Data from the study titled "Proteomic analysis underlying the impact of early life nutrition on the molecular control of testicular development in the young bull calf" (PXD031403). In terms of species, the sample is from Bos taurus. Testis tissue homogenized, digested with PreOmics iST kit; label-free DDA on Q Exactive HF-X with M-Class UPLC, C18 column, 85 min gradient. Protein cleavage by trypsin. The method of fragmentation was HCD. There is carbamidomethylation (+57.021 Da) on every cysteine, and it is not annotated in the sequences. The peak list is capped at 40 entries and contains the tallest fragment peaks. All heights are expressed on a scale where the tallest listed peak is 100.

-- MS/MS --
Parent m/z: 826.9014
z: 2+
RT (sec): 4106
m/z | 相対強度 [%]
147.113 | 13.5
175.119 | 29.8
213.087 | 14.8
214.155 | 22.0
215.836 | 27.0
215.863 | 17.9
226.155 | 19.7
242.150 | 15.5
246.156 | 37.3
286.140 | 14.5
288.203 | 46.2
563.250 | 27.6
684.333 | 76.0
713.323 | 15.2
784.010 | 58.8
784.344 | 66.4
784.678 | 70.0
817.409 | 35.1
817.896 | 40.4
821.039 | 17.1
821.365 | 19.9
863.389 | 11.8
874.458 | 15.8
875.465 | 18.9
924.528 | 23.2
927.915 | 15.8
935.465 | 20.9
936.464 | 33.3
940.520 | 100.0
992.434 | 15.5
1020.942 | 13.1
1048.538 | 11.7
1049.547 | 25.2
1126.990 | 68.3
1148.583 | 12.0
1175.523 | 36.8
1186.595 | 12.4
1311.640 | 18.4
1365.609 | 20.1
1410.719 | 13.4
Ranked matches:
#1 IFASELELDSPSGCK, 60%
Marked peaks: y1+ = 147.11, y8+ = 863.39, y9+ = 992.43, precursor-H2O++ = 817.90